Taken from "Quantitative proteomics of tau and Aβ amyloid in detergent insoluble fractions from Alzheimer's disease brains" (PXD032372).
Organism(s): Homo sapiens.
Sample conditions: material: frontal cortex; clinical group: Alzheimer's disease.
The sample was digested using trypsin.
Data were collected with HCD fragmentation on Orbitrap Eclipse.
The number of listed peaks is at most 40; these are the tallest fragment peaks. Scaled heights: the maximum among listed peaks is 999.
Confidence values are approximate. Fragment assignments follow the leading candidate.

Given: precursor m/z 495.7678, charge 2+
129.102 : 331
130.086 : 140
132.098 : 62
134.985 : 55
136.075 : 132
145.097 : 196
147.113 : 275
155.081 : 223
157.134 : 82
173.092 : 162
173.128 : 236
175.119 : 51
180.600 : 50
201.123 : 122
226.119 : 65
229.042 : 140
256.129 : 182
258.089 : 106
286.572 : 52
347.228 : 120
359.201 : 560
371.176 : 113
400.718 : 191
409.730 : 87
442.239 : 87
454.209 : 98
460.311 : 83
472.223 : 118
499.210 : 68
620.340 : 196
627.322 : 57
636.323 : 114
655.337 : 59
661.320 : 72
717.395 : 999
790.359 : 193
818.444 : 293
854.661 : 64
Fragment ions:
147.113: y1 +K
347.228: y3 +TV
460.311: y4 +I
620.340: y5 +C[+57.0215]
717.395: y6 +P
359.201: y6++
818.444: y7 +T
173.092: b2 +AT
129.102: y1-H2O
130.086: y1-NH3
400.718: y7-H2O++
155.081: b2-H2O
256.129: b3-H2O
145.097: a2
173.128: internal TV-CO
201.123: internal TV
258.089: internal PC[+57.0215]
371.176: internal PC[+57.0215]I
472.223: internal TPC[+57.0215]I
Leading candidate: ATTPC[+57.0215]ITVK
Posterior probability: 99%
Modified residues: carbamidomethylation on C5; Elemental formula: C42H75N11O14S; Calculated mass: 989.5216 Da; Intensity explained: 75%; Backbone bonds with an ion: 6 of 8; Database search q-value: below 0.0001; Residues whose order the peaks leave open: A1-T2, T7-V8